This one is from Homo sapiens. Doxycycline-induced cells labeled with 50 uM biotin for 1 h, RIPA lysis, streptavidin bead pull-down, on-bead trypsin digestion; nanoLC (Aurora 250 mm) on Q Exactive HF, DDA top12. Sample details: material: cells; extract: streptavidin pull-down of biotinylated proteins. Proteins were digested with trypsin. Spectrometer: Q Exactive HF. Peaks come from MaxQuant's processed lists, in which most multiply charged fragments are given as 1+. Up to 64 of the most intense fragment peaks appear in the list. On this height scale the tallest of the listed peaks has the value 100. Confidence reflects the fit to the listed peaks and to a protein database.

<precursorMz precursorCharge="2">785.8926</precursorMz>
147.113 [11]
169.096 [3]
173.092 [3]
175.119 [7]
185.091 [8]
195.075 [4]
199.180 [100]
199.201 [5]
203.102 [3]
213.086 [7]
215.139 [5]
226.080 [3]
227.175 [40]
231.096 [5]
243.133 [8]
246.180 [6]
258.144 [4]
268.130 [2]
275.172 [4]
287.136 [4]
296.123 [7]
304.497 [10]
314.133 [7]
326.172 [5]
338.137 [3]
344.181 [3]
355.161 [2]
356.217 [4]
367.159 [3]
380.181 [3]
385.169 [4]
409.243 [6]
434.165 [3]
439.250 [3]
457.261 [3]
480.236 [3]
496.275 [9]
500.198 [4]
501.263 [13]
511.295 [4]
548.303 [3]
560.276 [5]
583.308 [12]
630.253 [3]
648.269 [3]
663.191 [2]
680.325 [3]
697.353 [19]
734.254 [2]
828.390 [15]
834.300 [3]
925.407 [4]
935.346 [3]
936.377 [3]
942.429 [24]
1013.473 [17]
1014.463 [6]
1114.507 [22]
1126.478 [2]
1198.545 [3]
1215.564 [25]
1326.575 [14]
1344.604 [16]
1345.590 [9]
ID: LIETTANMNSSYVK
How sure: very high, 99%
Modifications: none
Precursor mass error: -0.1 ppm
Cleavages seen: 12 of 13
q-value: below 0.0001
Taxon: Homo sapiens
Precursor neutral mass: 1569.771 Da
Residues the ladder does not order: none
Interpreted peaks:
147.113 y1
246.180 y2
409.243 y3
496.275 y4
583.308 y5
697.353 y6
828.390 y7
942.429 y8
1013.473 y9
1114.507 y10
1215.564 y11
1344.604 y12
227.175 b2
356.217 b3
457.261 b4
680.325 y6-NH3
925.407 y8-NH3
1198.545 y11-NH3
439.250 b4-H2O
199.180 a2
173.092 int TA
185.091 int TT-H2O
203.102 int TT
213.086 int ET-H2O
215.139 int IE-CO
231.096 int ET
243.133 int IE
287.136 int TAN
326.172 int IET-H2O
344.181 int IET